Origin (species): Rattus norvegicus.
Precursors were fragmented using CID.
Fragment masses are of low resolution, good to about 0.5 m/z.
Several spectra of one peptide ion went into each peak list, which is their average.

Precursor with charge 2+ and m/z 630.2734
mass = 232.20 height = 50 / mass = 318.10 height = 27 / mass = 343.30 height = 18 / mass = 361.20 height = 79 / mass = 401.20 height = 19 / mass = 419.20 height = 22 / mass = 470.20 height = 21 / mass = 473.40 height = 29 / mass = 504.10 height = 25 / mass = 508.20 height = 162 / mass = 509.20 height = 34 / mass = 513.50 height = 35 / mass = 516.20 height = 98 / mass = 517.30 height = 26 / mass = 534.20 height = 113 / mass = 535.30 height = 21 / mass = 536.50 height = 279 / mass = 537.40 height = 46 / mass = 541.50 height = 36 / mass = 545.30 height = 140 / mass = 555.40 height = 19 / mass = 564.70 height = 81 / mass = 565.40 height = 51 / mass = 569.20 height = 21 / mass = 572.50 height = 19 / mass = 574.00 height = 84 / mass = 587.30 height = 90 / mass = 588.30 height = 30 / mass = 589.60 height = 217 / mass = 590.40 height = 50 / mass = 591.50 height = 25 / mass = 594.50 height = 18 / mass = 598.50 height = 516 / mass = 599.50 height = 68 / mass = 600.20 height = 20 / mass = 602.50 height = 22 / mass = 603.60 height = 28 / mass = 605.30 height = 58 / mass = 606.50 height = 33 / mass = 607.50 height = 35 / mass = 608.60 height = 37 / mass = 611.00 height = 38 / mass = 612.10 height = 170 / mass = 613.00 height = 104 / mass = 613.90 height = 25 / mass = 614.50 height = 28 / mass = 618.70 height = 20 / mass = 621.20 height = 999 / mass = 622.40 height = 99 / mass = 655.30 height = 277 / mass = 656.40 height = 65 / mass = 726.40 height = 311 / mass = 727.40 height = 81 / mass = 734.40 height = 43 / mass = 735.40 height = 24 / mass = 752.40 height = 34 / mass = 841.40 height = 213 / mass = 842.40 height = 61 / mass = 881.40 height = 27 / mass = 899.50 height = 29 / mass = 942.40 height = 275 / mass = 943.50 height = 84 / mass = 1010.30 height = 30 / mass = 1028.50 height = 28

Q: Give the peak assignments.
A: 232.20 y2 +GR, 361.20 y3 +E, 508.20 y4 +M(ox), 655.30 y5 +F, 726.40 y6 +A, 841.40 y7 +D, 942.40 y8 +T, 545.30 y9++ +M(ox), 574.00 y10++ +G, 318.10 b3 +LGM(ox), 419.20 b4 +T, 534.20 b5 +D, 605.30 b6 +A, 752.40 b7 +F, 899.50 b8 +M(ox), 1028.50 b9 +E, 564.70 y10-H2O++, 401.20 b4-H2O, 516.20 b5-H2O, 587.30 b6-H2O, 734.40 b7-H2O, 881.40 b8-H2O, 621.20 precursor-H2O++, 509.20 y4 isotope, 517.30 b5-H2O isotope, 535.30 b5 isotope, 588.30 b6-H2O isotope, 656.40 y5 isotope, 727.40 y6 isotope, 735.40 b7-H2O isotope, 842.40 y7 isotope, 943.50 y8 isotope

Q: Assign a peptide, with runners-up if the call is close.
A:
1. LGM(ox)TDAFM(ox)EGR (99%)

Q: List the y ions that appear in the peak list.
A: y2, y3, y4, y5, y6, y7, y8, y9 and y10.